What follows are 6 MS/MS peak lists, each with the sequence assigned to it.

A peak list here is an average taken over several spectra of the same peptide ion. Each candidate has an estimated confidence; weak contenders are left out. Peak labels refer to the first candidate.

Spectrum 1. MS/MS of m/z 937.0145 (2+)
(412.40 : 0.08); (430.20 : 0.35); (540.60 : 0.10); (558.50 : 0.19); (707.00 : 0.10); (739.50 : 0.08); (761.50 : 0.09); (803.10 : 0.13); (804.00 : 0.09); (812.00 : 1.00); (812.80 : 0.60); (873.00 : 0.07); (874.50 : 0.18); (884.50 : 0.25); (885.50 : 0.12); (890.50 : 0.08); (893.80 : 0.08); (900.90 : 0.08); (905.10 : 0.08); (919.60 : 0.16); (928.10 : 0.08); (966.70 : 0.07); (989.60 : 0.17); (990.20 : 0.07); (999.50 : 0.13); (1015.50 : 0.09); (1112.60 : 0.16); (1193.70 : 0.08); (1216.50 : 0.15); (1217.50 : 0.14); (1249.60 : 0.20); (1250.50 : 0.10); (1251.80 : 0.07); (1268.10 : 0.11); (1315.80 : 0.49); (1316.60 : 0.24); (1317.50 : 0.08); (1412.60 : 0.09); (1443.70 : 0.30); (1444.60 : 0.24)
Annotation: 430.20 [y4] | 558.50 [y5 +K] | 884.50 [y8 +NIV] | 999.50 [y9 +D] | 1112.60 [y10 +I] | 1249.60 [y11 +H] | 1412.60 [y12 +Y] | 707.00 [y12(2+)] | 812.00 [y14(2+) +PI] | 893.80 [y15(2+) +Y] | 761.50 [b6] | 874.50 [b7 +I] | 989.60 [b8 +D] | 1216.50 [b10 +NI] | 1315.80 [b11 +V] | 1443.70 [b12 +K] | 412.40 [y4-H2O] | 803.10 [y14-H2O(2+)] | 928.10 [precursor-H2O(2+)] | 885.50 [y8 isotope] | 1250.50 [y11 isotope] | 1444.60 [b12 isotope]
Call: SYPIYHIDNIVKPVSK
Assignment confidence: secure, 99%
Close rivals: n/a
PTMs: none | Explained intensity: 67% | Cleavages seen: 10 of 15 | Protein match: Phosphoenolpyruvate carboxykinase (ATP) (pckA, P22259)

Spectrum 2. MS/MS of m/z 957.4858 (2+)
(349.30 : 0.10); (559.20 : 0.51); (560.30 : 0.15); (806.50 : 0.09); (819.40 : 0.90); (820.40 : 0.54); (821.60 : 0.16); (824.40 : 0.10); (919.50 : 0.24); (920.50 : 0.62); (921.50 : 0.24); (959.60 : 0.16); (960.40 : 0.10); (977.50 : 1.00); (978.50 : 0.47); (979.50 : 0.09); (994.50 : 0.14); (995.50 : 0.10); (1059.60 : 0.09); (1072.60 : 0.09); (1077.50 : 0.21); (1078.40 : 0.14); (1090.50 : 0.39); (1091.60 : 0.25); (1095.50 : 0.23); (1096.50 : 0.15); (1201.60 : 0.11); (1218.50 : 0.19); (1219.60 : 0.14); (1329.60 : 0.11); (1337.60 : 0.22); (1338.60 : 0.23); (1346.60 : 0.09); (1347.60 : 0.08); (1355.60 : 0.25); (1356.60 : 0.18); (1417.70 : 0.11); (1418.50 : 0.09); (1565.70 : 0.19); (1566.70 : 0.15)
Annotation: 349.30 [y3 +SDK] | 559.20 [y5 +PI] | 819.40 [y7 +PY] | 920.50 [y8 +T] | 977.50 [y9 +G] | 1090.50 [y10 +L] | 1218.50 [y11 +Q] | 1346.60 [y12 +Q] | 1417.70 [y13 +A] | 824.40 [b7] | 994.50 [b9 +LG] | 1095.50 [b10 +T] | 1355.60 [b12 +PY] | 1565.70 [b14 +PI] | 1072.60 [y10-H2O] | 1201.60 [y11-NH3] | 1329.60 [y12-NH3] | 806.50 [b7-H2O] | 919.50 [b8-H2O] | 1077.50 [b10-H2O] | 1337.60 [b12-H2O] | 1338.60 [b12-NH3] | 560.30 [y5 isotope] | 820.40 [y7 isotope] | 921.50 [y8 isotope] | 978.50 [y9 isotope] | 995.50 [b9 isotope] | 1078.40 [b10-H2O isotope] | 1091.60 [y10 isotope] | 1096.50 [b10 isotope] | 1219.60 [y11 isotope] | 1347.60 [y12 isotope] | 1356.60 [b12 isotope] | 1418.50 [y13 isotope] | 1566.70 [b14 isotope]
Call: VSYFAQQLGTPYPISDK
Assignment confidence: secure, 99%
Close rivals: n/a
PTMs: none | Explained intensity: 94% | Cleavages seen: 9 of 16 | Protein match: ATP-dependent RNA helicase HrpA (hrpA, P43329)

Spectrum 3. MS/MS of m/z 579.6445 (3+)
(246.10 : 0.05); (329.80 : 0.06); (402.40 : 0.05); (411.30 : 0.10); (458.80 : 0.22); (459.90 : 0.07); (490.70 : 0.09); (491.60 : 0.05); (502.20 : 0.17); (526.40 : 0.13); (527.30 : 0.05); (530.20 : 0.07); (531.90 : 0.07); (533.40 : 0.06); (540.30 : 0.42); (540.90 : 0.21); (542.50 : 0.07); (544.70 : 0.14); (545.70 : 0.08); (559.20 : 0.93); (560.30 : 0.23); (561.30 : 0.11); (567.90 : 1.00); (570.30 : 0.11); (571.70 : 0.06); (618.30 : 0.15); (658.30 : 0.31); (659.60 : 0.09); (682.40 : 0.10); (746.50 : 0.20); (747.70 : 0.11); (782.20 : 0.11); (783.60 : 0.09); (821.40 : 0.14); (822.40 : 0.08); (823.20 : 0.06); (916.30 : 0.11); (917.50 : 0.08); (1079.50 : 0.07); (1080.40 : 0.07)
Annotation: 246.10 [y2 +AR] | 502.20 [y4 +QQ] | 559.20 [y5 +G] | 658.30 [y6 +V] | 329.80 [y6(2+)] | 821.40 [y7 +Y] | 411.30 [y7(2+)] | 544.70 [y10(2+) +PGL] | 402.40 [b8(2+)] | 916.30 [b9 +L] | 458.80 [b9(2+)] | 1079.50 [b10 +Y] | 540.30 [b10(2+)] | 618.30 [b12(2+) +VG] | 682.40 [b13(2+) +Q] | 746.50 [b14(2+) +Q] | 782.20 [b15(2+) +A] | 560.30 [y5 isotope] | 822.40 [y7 isotope]
Call: VAVHNQPGLYVGQQAR
Assignment confidence: secure, 99%
Close rivals: n/a
PTMs: none | Explained intensity: 57% | Cleavages seen: 9 of 15 | Protein match: Outer membrane protein Slp (slp, P37194)

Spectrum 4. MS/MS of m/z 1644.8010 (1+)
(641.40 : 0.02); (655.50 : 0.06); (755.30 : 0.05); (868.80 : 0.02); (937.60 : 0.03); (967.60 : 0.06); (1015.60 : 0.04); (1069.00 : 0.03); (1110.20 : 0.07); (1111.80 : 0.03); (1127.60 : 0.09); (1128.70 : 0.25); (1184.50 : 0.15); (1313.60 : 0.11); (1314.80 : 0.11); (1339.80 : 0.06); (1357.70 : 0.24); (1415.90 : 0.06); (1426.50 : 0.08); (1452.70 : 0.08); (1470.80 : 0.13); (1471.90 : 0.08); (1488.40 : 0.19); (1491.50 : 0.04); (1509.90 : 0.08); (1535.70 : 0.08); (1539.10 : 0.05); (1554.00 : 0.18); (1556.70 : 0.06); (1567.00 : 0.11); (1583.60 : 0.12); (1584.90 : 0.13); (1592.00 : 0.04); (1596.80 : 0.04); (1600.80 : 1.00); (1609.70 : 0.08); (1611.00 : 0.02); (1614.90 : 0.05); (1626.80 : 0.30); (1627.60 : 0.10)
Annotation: 1015.60 [y8] | 1128.70 [y9 +L] | 967.60 [b9] | 1127.60 [b10 +C[Carbamidomethyl]] | 1357.70 [b12 +TE] | 1470.80 [b13 +L] | 1452.70 [b13-H2O] | 1626.80 [precursor-H2O] | 1471.90 [b13 isotope]
Call: TQTGELSIHC[Carbamidomethyl]TELR
Assignment confidence: secure, 99%
Close rivals: n/a
PTMs: carbamidomethylation on C10 | Explained intensity: 28% | Cleavages seen: 6 of 13 | Protein match: Lysine--tRNA ligase, heat inducible (lysU, P0A8N5)

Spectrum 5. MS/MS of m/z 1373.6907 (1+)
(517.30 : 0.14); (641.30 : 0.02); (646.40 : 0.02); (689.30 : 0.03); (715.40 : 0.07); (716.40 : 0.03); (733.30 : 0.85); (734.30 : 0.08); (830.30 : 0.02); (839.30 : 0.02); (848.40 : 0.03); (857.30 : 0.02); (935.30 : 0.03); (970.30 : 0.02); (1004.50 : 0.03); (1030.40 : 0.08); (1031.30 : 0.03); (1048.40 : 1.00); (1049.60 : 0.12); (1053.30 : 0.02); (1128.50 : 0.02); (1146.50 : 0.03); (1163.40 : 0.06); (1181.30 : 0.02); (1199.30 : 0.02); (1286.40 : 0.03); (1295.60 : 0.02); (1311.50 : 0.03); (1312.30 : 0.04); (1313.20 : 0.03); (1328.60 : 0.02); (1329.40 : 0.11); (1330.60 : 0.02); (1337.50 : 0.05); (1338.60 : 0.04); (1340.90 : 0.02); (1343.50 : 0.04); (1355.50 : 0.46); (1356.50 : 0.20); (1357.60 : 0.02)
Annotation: 517.30 [y4] | 733.30 [y6 +SE] | 848.40 [y7 +D] | 1048.40 [y9 +IS] | 1030.40 [y9-H2O] | 1355.50 [precursor-H2O] | 734.30 [y6 isotope] | 1031.30 [y9-H2O isotope] | 1049.60 [y9 isotope]
Call: PIDISDSELTQR
Assignment confidence: secure, 99%
Close rivals: n/a
PTMs: none | Explained intensity: 71% | Cleavages seen: 4 of 11 | Protein match: Universal stress protein F (uspF, P37903)

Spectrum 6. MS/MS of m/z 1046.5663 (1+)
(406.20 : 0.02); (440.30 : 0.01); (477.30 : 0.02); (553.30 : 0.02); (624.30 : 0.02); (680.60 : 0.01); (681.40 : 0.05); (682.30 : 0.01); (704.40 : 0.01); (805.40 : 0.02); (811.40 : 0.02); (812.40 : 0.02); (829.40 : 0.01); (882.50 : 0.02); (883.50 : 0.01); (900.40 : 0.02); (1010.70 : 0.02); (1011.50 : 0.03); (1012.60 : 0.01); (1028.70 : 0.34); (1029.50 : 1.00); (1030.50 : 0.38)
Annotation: 805.40 [y9] | 900.40 [b10] | 811.40 [b9-H2O] | 882.50 [b10-H2O] | 1028.70 [precursor-H2O] | 1029.50 [precursor-NH3]
Call: QLTGGLAGMAK
Assignment confidence: secure, 99%
Close rivals: n/a
PTMs: none | Explained intensity: 68% | Cleavages seen: 2 of 10 | Protein match: Dihydrolipoyl dehydrogenase (lpdA, P0A9P0)

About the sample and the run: Organism(s): Escherichia coli. Fragment ions were generated by CID. Expect fragment mass errors of up to 0.5 m/z.